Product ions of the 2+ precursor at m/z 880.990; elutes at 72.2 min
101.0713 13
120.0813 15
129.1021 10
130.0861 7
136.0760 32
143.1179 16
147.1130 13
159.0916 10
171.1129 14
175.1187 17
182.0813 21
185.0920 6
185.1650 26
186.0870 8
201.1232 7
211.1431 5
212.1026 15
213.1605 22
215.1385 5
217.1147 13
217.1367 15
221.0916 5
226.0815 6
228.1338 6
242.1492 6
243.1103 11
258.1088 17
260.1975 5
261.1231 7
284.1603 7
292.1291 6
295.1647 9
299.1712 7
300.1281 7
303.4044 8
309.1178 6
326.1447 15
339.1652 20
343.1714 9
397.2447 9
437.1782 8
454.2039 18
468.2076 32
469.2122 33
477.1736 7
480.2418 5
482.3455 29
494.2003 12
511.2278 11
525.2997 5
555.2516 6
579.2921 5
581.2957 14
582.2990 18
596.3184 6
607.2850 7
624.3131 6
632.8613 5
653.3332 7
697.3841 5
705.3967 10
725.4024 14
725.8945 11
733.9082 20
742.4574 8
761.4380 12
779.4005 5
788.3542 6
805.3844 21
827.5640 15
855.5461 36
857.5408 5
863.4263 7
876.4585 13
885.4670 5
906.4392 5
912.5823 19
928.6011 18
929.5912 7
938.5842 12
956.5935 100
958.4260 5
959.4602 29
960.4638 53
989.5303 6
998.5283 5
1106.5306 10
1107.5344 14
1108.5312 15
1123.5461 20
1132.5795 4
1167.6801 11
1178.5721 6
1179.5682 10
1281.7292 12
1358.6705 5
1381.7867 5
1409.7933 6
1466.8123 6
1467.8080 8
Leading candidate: VILRPYLTPNNQGLY
Assignment confidence: 99%
Not ruled out: none
Theoretical neutral mass: 1759.9621 Da
Intensity explained: 41%
Bond coverage: 10 of 14
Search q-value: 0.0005
From protein: Aminopeptidase N (Anpep, P97449)
Cleavage: one end was not made by the enzyme
Residues whose order the peaks leave open: V1-I2, L3-R4, P5-Y6, P9-N10
Fragment assignments:
101.0713  imm(Q)
136.0760  imm(Y)
182.0813  y1
185.1650  a2
213.1605  b2
295.1647  y2
299.1712  int. QGL
300.1281  int. NQG
326.1447  int. PNN
454.2039  int. PNNQ
480.2418  y4
482.3455  b4
511.2278  int. PNNQG
624.3131  int. PNNQGL
632.8613  b11-NH3^2
705.3967  b12^2
725.4024  b13-NH3^2
733.9082  b13^2
742.4574  b6
788.3542  y7-NH3
805.3844  y7
855.5461  b7
906.4392  y8
928.6011  a8
938.5842  b8-H2O
956.5935  b8
1167.6801  b10
1281.7292  b11
1381.7867  a12
1409.7933  b12
1466.8123  b13
1467.8080  b13 isotope

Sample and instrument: Organisms in this study: Homo sapiens and Mus musculus. Stool lysed in 5% SDS, S-trap tryptic digestion, Oasis HLB cleanup; nanoUPLC HSS T3 C18, 155 min gradient; Q Exactive HF-X data-dependent Top10 label-free acquisition. Proteins were cut into peptides with trypsin. Precursors were fragmented using HCD.